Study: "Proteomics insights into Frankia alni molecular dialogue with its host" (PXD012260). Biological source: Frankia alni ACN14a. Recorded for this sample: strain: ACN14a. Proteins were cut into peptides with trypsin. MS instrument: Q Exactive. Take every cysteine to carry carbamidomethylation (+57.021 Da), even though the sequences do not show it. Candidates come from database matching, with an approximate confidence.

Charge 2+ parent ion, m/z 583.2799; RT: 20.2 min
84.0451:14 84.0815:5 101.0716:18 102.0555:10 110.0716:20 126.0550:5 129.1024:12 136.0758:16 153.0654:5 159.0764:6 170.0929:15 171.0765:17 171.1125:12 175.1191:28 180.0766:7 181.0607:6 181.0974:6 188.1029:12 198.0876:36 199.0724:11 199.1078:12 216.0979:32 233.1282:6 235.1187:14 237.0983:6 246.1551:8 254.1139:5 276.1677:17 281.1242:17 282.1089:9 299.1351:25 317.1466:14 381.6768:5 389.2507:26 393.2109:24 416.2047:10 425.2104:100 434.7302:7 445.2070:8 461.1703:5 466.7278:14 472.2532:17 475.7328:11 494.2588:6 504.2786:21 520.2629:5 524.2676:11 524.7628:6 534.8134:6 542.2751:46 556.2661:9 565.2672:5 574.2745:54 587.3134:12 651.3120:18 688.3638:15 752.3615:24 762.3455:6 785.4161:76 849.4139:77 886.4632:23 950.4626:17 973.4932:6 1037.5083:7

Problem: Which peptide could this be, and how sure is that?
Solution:
1. QSTPTM(+15.99)DLTR	confident, 99%

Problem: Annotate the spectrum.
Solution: 425.2104 is y7²⁺; 849.4139 is y7; 785.4161 is y7-CH4SO; 574.2745 is prec-H2O²⁺; 198.0876 is b2-H2O; 216.0979 is b2; 175.1191 is y1; 389.2507 is y3; 299.1351 is b3-H2O; 393.2109 is y7-CH4SO²⁺; 752.3615 is y6; 886.4632 is y8-CH4SO; 504.2786 is y4; 101.0716 is a1; 651.3120 is y5; 276.1677 is y2; 950.4626 is y8; 688.3638 is y6-CH4SO; 84.0451 is immonium Q-NH3; 317.1466 is b3; 466.7278 is y8-H2O²⁺; 188.1029 is a2; 199.1078 is internal-TP; 171.1125 is internal-TP-CO; 587.3134 is y5-CH4SO; 199.0724 is b2-NH3; 475.7328 is y8²⁺; 416.2047 is y7-H2O²⁺; 973.4932 is y9-CH4SO; 181.0974 is internal-TP-H2O; 461.1703 is internal-PTM(+15.99)D

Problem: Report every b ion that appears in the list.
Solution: b2 and b3.